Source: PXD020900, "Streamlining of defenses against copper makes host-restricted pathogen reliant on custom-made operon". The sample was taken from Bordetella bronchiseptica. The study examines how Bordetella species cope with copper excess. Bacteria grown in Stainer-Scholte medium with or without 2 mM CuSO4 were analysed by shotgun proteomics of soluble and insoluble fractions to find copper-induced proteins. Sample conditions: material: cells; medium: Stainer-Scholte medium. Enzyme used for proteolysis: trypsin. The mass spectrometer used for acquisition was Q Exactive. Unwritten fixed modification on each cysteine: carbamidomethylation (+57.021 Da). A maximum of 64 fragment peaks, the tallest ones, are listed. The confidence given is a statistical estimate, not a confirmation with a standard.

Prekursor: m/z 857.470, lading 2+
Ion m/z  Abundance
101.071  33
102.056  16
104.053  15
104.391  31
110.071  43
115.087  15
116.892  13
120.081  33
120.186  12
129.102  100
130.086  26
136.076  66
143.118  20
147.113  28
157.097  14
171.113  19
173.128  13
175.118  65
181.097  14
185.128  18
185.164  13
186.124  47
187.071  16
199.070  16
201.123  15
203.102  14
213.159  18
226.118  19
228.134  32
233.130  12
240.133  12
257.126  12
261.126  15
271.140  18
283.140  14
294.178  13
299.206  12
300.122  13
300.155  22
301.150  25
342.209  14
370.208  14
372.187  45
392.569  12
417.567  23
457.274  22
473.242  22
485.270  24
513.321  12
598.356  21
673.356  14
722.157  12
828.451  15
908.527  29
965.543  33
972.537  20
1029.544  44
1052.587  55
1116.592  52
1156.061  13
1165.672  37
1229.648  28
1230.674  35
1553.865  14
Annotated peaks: 175.118: y1 +R | 972.537: y10 | 1029.544: y11 +G | 1116.592: y12 +S | 186.124: b2 +GK | 301.150: b3 +D | 372.187: b4 +A | 485.270: b5 +I | 598.356: b6 +L | 908.527: y10-CH4SO | 1052.587: y12-CH4SO | 1165.672: y13-CH4SO | 283.140: b3-H2O | 457.274: a5 | 226.118: int(GPA) | 228.134: int(GGI) | 300.155: int(DAI) | 104.053: Imm-M
Putative peptide: GKDAILSGPAGGIVGM[+15.9949]VR (confidence 90%)
Mods: oxidation on M16 | Matched intensity: 38% | Bonds covered: 8 of 17 | Protein match: Hydantoinase B/oxoprolinase (L490_2794, A0ABR4RJK1) | Position in protein: 250-267 | Observed mass: 1712.925 Da